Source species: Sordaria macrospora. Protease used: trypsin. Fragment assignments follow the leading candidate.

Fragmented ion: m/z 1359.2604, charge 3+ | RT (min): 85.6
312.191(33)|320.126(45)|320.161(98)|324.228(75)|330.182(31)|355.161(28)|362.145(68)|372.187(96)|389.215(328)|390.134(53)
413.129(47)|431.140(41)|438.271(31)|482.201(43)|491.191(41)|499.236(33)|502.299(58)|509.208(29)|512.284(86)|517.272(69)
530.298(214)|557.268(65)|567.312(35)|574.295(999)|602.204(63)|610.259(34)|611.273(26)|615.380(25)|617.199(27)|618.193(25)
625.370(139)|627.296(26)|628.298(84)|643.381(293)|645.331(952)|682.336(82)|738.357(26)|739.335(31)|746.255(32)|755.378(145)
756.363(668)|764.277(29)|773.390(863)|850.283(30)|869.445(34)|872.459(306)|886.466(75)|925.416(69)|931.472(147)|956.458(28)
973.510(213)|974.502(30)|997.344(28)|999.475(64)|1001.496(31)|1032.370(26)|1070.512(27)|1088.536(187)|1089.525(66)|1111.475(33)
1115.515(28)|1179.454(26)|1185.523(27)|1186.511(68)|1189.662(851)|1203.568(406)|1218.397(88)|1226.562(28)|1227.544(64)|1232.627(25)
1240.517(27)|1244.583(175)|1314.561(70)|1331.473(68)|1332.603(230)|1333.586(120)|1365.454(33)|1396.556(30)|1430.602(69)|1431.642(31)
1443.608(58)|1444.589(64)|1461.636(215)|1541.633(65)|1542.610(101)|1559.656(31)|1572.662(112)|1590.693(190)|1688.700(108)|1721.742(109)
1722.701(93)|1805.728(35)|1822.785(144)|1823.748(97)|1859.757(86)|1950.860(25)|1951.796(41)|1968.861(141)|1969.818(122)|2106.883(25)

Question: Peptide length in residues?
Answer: 36 residues in total.

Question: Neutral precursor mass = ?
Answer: Mass (neutral) 4074.759 Da, computed as (m/z − 1.00728) × 3.

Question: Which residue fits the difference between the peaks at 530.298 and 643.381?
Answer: Gap: 113.083 | Match: leucine or isoleucine (L/I) | Residue mass: 113.084

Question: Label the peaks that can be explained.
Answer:
  389.215 y3+
  517.272 y4+
  574.295 y5+
  645.331 y6+
  773.390 y7+
  872.459 y8+
  973.510 y9+
  1088.536 y10+
  1203.568 y11+
  1332.603 y12+
  1461.636 y13+
  1590.693 y14+
  1721.742 y15+
  1822.785 y16+
  1969.818 y17+
  320.161 b3+
  530.298 b5+
  643.381 b6+
  886.466 b8+
  1001.496 b9+
  1244.583 b11+
  2106.883 b19+
  372.187 y3-NH3+
  557.268 y5-NH3+
  628.298 y6-NH3+
  756.363 y7-NH3+
  1070.512 y10-H2O+
  1572.662 y14-H2O+
  1805.728 y16-NH3+
  1185.523 y21-H2O++
  1314.561 y23-H2O++
  512.284 b5-H2O+
  625.370 b6-H2O+
  869.445 b8-NH3+
  1226.562 b11-H2O+
  1227.544 b11-NH3+
  502.299 a5+
  312.191 internal TPI
  320.126 internal GDF
  324.228 internal PII
  390.134 internal MEE
  431.140 internal EEGD
  438.271 internal PIIN
  509.208 internal FTME
  567.312 internal PIINE

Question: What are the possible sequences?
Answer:
- FATPIINEDNEGEEEGDFVFTMEEEDDTVQAGQNQK | confident

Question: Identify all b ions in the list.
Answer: b3, b5, b6, b8, b9, b11 and b19.

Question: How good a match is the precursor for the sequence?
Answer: A theoretical m/z of 1359.2552 puts the error at +3.9 ppm.

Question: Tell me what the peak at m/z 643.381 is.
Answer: Ion: b6+. m/z: 643.381. Corresponds to the first 6 residues (FATPII), charge 1+.

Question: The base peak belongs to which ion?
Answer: At m/z 574.295 the ion is y5+, which denotes the last 5 residues (GQNQK), charge 1+.